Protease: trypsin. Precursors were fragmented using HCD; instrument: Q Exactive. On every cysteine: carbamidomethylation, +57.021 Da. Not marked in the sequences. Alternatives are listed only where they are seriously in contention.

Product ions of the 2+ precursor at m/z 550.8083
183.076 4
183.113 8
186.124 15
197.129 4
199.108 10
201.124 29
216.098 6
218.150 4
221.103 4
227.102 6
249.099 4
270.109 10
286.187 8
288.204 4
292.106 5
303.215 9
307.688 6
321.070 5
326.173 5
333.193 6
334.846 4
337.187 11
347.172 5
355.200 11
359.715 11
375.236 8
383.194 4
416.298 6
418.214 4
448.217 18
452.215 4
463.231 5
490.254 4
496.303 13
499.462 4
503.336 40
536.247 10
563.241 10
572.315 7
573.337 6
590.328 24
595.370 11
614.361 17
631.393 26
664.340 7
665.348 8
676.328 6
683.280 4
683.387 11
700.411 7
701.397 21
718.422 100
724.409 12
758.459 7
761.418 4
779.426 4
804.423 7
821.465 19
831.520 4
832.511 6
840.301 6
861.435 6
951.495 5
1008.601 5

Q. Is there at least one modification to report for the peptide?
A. Yes, report cyclisation to pyroglutamate on the N-terminus.

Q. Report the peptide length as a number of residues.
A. Peptide length = 10 residues.

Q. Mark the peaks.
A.
* 303.215 = y2 +RK
* 416.298 = y3 +I
* 503.336 = y4 +S
* 631.393 = y5 +Q
* 718.422 = y6 +S
* 359.715 = y6 2+
* 183.076 = b2 +[Gln->pyro-Glu]-QA
* 270.109 = b3 +S
* 383.194 = b4 +L
* 286.187 = y2-NH3
* 614.361 = y5-NH3
* 307.688 = y5-NH3 2+
* 700.411 = y6-H2O
* 701.397 = y6-NH3
* 452.215 = b5-H2O
* 355.200 = a4
* 183.113 = int. SL-H2O
* 201.124 = int. SL
* 216.098 = int. SQ

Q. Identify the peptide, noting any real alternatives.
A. [Gln->pyro-Glu]-QASLSQSIRK
Certainty: 99%
Further peaks fit a co-eluting peptide: DTGKTPVEPEVAIHR [z=3] - y4 496.303, y5 595.370, y6 724.409, y7 821.465